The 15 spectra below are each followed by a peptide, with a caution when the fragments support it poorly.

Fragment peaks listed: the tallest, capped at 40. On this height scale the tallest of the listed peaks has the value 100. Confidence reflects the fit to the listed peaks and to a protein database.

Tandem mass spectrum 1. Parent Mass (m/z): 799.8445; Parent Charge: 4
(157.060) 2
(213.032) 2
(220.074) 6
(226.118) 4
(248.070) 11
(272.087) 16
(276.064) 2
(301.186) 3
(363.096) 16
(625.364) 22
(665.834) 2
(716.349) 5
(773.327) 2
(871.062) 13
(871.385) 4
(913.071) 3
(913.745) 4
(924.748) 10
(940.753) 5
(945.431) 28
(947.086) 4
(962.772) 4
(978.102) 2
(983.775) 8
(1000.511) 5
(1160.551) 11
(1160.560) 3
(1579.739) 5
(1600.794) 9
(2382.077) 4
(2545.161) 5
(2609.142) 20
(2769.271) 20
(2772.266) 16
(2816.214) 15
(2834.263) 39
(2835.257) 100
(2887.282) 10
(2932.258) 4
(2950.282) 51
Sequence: SC[Carbamidomethyl]DPQGAVRDDC[Carbamidomethyl]EQM[Oxidation]TGLC[Carbamidomethyl]SC[Carbamidomethyl]KPGVAGPK (weak); SC[Carbamidomethyl]DP[Oxidation]QGAVRDDC[Carbamidomethyl]EQMTGLC[Carbamidomethyl]SC[Carbamidomethyl]KPGVAGPK (very weak)
Positional isomers that this scan does not fully resolve.
Annotated peaks for the first candidate:
  220.07 a2
  226.12 int. PQ
  248.07 b2
  276.06 int. C[Carbamidomethyl]D
  301.19 y3
  363.10 b3
  625.36 y7
  665.83 y13++
  716.35 y14++
  913.07 y25+++
  945.43 y26+++
  983.78 y27+++
  1000.51 y10
  1160.55 y11
  2545.16 y24-CH4SO
  2609.14 y24
  2816.21 y26-H2O
  2834.26 y26
  2835.26 y26 isotope
  2932.26 y27-NH3

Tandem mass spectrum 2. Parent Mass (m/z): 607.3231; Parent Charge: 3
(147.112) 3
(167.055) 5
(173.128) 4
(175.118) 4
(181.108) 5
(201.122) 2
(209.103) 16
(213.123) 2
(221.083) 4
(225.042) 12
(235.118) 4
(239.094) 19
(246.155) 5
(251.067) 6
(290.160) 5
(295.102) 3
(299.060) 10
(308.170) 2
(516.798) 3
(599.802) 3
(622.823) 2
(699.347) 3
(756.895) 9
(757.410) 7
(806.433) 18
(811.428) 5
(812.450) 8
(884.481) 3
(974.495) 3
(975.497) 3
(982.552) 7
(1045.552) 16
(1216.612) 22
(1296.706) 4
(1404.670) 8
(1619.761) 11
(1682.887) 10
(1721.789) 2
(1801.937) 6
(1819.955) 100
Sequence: HAVSEGTK[Acetyl]AVTKYTSAK (very weak); HAVSEGTKAVTK[Acetyl]YTSAK (very weak)
Positional isomers that this scan does not fully resolve.
Annotated peaks for the first candidate:
  147.11 y1
  181.11 a2
  201.12 y2-NH3
  209.10 b2
  290.16 b3-H2O
  308.17 b3
  699.35 b13-NH3++
  756.90 y14++
  806.43 y15++
  1296.71 y12
  1682.89 y16
  1819.96 precursor

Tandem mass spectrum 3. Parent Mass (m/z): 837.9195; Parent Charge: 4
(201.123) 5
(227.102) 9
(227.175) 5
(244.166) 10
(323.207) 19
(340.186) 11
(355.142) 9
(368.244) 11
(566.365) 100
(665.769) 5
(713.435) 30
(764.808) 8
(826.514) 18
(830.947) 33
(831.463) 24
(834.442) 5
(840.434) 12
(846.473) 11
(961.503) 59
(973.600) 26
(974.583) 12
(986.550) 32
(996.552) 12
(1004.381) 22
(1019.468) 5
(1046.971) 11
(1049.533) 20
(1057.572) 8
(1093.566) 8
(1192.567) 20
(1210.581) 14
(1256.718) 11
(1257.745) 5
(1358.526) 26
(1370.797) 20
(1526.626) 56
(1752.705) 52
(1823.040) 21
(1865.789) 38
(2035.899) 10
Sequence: SC[Carbamidomethyl]DKTHTC[Propionamide]PPC[Carbamidomethyl]PAPELLGGPSVFLFPPKPK (very weak)
Annotated peaks:
  227.10 int. PE
  227.18 int. LL
  244.17 y2
  323.21 int. PPK
  340.19 int. PEL
  355.14 int. PPC[Carbamidomethyl]
  566.37 y5
  713.44 y6
  826.51 y7
  840.43 y23+++
  973.60 y8
  1004.38 b8
  1046.97 b19++
  1256.72 y11
  1358.53 b11
  1370.80 y13
  1526.63 b13
  1752.71 b15
  1823.04 y17
  1865.79 b16
  2035.90 b18

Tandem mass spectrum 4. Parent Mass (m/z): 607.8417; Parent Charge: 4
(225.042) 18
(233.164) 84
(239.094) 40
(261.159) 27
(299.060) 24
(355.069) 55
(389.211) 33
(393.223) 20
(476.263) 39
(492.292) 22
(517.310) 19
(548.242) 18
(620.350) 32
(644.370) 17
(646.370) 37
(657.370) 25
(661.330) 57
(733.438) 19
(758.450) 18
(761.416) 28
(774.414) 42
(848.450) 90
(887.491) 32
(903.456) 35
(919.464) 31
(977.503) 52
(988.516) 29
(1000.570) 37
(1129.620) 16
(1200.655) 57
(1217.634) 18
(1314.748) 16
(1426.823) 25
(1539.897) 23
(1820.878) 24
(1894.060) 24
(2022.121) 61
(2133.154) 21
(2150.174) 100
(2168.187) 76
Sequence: FLEQQN[Deamidated]KILLAELEQLKGQGK (moderate); FLEQQ[Deamidated]NKILLAELEQLKGQGK (very weak); FLEQ[Deamidated]QNKILLAELEQLKGQGK (very weak)
Positional isomers that this scan does not fully resolve.
Annotated peaks for the first candidate:
  233.16 a2
  261.16 b2
  389.21 y4
  517.31 y5
  657.37 y12++
  758.45 y7
  761.42 b20+++
  887.49 y8
  1000.57 y9
  1129.62 y10
  1200.66 y11
  1426.82 y13
  1539.90 y14
  2022.12 b17-H2O
  2150.17 y19-H2O
  2168.19 y19

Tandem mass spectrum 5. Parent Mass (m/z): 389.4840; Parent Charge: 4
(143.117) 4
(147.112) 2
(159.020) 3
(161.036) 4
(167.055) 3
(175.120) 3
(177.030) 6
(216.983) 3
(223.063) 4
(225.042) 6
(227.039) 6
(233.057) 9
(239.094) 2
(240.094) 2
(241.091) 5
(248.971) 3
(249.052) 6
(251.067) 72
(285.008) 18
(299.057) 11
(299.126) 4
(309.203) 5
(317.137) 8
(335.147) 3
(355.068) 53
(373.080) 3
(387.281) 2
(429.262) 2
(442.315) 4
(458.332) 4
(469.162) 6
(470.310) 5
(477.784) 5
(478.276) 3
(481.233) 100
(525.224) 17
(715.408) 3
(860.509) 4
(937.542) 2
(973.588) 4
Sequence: RVTIMPK[Methyl]DIQLAR (weak)
Annotated peaks:
  175.12 y1
  429.26 y7++
  442.32 a4
  470.31 b4
  477.78 y8++
  478.28 b8++
  715.41 y6
  937.54 b8-H2O

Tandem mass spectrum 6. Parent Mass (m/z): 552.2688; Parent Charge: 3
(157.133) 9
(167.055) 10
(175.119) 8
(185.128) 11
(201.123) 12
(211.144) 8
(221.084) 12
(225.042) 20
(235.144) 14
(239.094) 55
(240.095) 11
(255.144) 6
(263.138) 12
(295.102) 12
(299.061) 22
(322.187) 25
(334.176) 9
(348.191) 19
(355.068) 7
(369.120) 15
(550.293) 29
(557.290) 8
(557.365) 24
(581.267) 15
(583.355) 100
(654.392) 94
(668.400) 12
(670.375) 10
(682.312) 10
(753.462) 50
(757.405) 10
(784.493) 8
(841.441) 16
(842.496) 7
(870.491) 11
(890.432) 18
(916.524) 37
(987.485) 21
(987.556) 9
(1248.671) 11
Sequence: DLAK[Methyl]DITSDTSGDFR (very weak)
Annotated peaks:
  175.12 y1
  201.12 a2
  322.19 y2
  557.29 b5
  581.27 y5
  670.38 b6
  682.31 y6

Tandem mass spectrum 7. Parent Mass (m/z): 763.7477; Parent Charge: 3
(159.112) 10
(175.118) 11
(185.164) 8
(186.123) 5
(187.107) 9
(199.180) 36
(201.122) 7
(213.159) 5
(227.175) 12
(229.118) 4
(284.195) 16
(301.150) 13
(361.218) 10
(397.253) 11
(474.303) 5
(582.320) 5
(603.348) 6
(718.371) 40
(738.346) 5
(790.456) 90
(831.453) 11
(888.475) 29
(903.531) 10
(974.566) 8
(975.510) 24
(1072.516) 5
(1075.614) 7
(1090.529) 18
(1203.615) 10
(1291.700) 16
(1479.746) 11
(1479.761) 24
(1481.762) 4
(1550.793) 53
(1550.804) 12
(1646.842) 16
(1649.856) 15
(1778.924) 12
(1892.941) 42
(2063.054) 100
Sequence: IIGLDQVAGMSETALPGAFK[Methyl]TR (moderate)
Annotated peaks:
  175.12 y1
  199.18 a2
  201.12 int. LD-CO
  227.18 b2
  229.12 int. LD
  284.20 b3
  790.46 y7
  903.53 y8
  974.57 y9
  1075.61 y10
  1291.70 y12
  1479.76 y14
  1481.76 b15-H2O
  1550.80 y15
  1649.86 y16
  1892.94 y18
  2063.05 y20

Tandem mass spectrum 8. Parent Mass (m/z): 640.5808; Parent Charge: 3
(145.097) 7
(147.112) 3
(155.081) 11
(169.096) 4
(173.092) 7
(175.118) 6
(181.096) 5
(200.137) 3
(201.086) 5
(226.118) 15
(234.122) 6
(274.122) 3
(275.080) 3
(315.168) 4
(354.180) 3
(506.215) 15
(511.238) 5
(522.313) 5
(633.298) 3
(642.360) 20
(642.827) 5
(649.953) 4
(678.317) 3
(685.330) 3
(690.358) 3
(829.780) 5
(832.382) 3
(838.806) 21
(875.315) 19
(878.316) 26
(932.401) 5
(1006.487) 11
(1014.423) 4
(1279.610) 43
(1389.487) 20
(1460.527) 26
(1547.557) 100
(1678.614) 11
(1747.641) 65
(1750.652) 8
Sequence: ATAESASEC[Carbamidomethyl]LPC[Carbamidomethyl]DC[Carbamidomethyl]NGR with a sodium ion in place of a proton (+21.982 Da); the site is not settled (strong)
Annotated peaks:
  145.10 a2
  155.08 b2-H2O
  173.09 b2
  175.12 y1
  201.09 int. AE
  226.12 b3-H2O
  274.12 int. C[Carbamidomethyl]L
  275.08 int. C[Carbamidomethyl]N
  506.22 y4
  838.81 y14++
  878.32 y7
  1389.49 y11
  1460.53 y12
  1547.56 y13
  1747.64 y15

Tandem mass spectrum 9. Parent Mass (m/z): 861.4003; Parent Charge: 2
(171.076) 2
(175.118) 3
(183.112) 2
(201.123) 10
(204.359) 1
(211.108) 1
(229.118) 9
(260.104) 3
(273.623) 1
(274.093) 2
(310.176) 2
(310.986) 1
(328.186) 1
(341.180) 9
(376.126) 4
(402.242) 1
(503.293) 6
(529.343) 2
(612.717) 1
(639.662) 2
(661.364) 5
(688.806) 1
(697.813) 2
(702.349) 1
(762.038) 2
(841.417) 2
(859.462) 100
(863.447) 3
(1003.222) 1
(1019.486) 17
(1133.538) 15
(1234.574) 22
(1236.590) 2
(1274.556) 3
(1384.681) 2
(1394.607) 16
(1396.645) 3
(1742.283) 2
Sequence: EVVC[Carbamidomethyl]TNC[Carbamidomethyl]PTGTTGK[Acetyl]R (strong)
Annotated peaks:
  175.12 y1
  201.12 a2
  211.11 b2-H2O
  229.12 b2
  260.10 int. VC[Carbamidomethyl]
  310.18 b3-H2O
  328.19 b3
  376.13 int. C[Carbamidomethyl]TN
  402.24 y3
  503.29 y4
  661.36 y6
  688.81 y12-H2O++
  697.81 y12++
  859.46 y8
  1019.49 y9
  1133.54 y10
  1234.57 y11
  1394.61 y12

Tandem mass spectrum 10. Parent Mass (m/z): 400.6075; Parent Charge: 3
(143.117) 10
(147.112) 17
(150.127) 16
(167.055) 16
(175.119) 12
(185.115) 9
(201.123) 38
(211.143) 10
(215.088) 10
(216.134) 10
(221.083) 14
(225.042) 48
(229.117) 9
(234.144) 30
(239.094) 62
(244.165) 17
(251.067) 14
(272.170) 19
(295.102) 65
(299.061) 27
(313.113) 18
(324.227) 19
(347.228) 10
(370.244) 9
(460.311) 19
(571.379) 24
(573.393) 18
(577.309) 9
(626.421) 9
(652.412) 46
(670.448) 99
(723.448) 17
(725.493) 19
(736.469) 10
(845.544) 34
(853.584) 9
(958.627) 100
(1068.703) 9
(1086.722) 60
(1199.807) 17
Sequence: no confident match

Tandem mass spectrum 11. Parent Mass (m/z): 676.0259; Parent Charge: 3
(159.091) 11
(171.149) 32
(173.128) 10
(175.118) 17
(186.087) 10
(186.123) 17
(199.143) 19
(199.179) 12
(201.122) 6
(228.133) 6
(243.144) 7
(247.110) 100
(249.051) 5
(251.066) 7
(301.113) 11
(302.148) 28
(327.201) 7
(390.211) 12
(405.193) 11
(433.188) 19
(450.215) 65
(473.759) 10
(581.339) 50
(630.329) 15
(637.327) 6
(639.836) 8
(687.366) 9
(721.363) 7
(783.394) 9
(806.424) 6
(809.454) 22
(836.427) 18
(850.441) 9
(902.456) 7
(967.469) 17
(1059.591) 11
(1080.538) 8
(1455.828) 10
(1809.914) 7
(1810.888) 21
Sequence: VVQGKEPAHLMSLFGGKPM (strong)
Annotated peaks:
  171.15 a2
  173.13 int. SL-CO
  186.09 int. QG
  186.12 int. GK
  199.14 b2
  201.12 int. SL
  228.13 int. VQ
  243.14 int. GGK
  247.11 y2
  327.20 b3
  390.21 int. FGGK
  473.76 b9++
  630.33 b12-H2O++
  687.37 b13-NH3++
  809.45 b8
  836.43 y8
  850.44 y16++
  967.47 y9
  1059.59 b10
  1080.54 y10
  1809.91 y17-H2O
  1810.89 y17-NH3

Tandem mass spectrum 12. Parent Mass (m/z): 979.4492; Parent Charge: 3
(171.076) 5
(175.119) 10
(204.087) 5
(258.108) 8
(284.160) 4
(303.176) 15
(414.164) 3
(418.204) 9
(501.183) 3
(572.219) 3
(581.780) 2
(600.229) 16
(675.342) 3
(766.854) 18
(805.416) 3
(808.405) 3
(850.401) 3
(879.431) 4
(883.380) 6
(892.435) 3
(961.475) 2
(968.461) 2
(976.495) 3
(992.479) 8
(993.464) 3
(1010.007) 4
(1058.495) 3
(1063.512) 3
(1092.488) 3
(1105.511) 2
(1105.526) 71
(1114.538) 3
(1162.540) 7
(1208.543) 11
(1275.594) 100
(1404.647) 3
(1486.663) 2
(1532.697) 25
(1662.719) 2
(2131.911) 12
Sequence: GFIGFP[Oxidation]GLP[Oxidation]GDQGEP[Oxidation]GSP[Oxidation]GP[Oxidation]P[Oxidation]GFSGIDGAR (very weak)
Annotated peaks:
  171.08 int. P[Oxidation]G
  175.12 y1
  258.11 int. P[Oxidation]GS
  284.16 int. P[Oxidation]GL
  303.18 y3
  414.16 int. P[Oxidation]GDQ
  418.20 y4
  581.78 y12++
  600.23 int. P[Oxidation]GDQGE
  675.34 y7
  766.85 y16++
  805.42 b8
  879.43 y9
  992.48 y10
  1105.53 y11
  1162.54 y12
  1275.59 b13
  1404.65 b14
  1532.70 y16
  2131.91 y22

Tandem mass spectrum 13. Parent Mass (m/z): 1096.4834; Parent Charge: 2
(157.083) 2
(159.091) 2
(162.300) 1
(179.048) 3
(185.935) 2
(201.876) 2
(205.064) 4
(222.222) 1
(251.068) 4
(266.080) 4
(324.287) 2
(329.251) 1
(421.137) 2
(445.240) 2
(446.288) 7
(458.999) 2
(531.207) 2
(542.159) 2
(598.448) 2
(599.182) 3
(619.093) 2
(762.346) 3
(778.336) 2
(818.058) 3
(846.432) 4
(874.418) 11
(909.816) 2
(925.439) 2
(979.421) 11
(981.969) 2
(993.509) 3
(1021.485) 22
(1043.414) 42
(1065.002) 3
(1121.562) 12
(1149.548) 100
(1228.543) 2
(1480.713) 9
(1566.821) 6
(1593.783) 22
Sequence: FRC[Carbamidomethyl]PEALFQPSFLGM[Oxidation]ESC[Carbamidomethyl] (strong)
Annotated peaks:
  179.05 y1
  205.06 int. GM[Oxidation]
  266.08 y2
  421.14 int. GM[Oxidation]ES
  445.24 int. PSFL
  542.16 y4
  599.18 y5
  846.43 a7
  874.42 b7
  979.42 y9-CH4SO
  1021.49 b8
  1043.41 y9
  1149.55 b9
  1480.71 b12
  1593.78 b13

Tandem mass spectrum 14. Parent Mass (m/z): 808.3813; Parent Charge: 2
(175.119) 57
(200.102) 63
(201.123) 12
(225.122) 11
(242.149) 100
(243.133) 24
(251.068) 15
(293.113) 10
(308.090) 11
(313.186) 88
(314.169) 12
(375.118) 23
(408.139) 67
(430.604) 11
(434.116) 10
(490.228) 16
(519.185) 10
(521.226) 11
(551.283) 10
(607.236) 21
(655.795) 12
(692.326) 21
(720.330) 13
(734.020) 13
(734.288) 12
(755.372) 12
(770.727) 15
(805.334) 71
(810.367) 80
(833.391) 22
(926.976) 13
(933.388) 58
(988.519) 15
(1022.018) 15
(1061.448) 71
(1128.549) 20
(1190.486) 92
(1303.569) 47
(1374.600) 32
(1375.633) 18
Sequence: IQALQ[Deamidated]QQADEAEDR (very strong)
Annotated peaks:
  175.12 y1
  200.10 int. QA
  225.12 b2-NH3
  242.15 b2
  243.13 int. LQ[Deamidated]
  313.19 b3
  314.17 int. ALQ[Deamidated]
  490.23 y4
  734.29 y6
  805.33 y7
  933.39 y8
  1061.45 y9
  1190.49 y10
  1303.57 y11
  1374.60 y12

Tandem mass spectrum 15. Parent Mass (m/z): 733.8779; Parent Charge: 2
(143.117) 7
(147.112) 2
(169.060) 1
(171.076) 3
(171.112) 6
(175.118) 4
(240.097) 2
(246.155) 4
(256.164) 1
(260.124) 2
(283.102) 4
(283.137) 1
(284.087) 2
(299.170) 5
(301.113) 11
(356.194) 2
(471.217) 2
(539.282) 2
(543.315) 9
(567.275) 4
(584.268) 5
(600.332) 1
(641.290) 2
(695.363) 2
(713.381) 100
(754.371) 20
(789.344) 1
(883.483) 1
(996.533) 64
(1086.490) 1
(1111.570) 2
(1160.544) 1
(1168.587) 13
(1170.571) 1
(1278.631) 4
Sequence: GLQGDP[Oxidation]GIP[Oxidation]GP[Oxidation]P[Oxidation]GIK (moderate)
Annotated peaks:
  143.12 a2
  147.11 y1
  171.08 int. P[Oxidation]G
  171.11 b2
  299.17 b3
  301.11 int. QGD
  356.19 b4
  471.22 b5
  543.32 y5
  567.28 int. P[Oxidation]GIP[Oxidation]GP[Oxidation]
  584.27 b6
  600.33 y6
  641.29 b7
  713.38 y7
  754.37 b8
  883.48 y9
  996.53 y10
  1111.57 y11
  1168.59 y12
  1278.63 y13-H2O

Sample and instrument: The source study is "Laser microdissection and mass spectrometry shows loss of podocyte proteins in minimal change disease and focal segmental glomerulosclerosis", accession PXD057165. The biological source of the sample is Homo sapiens. Digest: trypsin. The experiment used Q Exactive as its mass spectrometer.